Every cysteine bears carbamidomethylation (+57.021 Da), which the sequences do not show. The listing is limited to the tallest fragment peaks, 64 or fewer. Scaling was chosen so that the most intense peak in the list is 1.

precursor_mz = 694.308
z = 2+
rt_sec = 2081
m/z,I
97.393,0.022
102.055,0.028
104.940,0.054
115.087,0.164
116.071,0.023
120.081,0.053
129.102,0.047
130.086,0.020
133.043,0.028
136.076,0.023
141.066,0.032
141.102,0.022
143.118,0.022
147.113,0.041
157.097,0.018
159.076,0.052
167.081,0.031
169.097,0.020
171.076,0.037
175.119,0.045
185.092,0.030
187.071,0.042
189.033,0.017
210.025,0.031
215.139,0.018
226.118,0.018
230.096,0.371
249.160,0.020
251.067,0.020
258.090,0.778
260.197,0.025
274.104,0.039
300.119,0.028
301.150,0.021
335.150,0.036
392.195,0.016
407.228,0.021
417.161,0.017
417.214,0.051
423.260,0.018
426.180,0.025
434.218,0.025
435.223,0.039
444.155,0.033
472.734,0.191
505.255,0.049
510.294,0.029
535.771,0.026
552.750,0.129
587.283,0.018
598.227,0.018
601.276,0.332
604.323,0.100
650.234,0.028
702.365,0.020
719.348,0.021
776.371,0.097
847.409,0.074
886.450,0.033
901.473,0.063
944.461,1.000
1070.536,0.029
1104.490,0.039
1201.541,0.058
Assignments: 175.119 y(1) +R, 335.150 y(2) +C, 434.218 y(3) +V, 505.255 y(4) +A, 604.323 y(5) +V, 719.348 y(6) +D, 776.371 y(7) +G, 847.409 y(8) +A, 944.461 y(9) +P, 472.734 y(9)^2, 1104.490 y(10) +C, 552.750 y(10)^2, 1201.541 y(11) +P, 601.276 y(11)^2, 187.071 b(2) +GE, 444.155 b(4) +PC, 159.076 a(2), 141.102 internal PA-CO, 169.097 internal PA, 226.118 internal PAG, 230.096 internal PC-CO, 258.090 internal PC, 426.180 internal PCPA, 598.227 internal PCPAGD, 102.055 immonium E, 133.043 immonium C(cam)
Peptide matches:
#1 GEPCPAGDVAVCR, probability 99%
Mods: only the fixed ones | Elemental formula: C55H90N18O20S2 | Matched intensity: 74% | Bonds covered: 11 of 12 | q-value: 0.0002 | From protein: MRH domain-containing protein (PLOB_00011876, A0ABN8QWP9) | Location: 153-165 | Organism: Porites lobata | Residues the ladder does not order: G1-E2

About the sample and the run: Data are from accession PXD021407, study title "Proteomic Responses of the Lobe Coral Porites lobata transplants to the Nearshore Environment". The sample originates from Porites lobata. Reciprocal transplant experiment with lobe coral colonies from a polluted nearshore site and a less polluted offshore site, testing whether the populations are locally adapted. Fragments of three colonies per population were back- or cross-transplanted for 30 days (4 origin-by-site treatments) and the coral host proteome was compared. Recorded for this sample: material: coral fragment; extract: host S9 post-mitochondrial protein fraction, tryptic digest. Enzyme used for proteolysis: trypsin. Fragmentation by HCD; spectra measured on Q Exactive.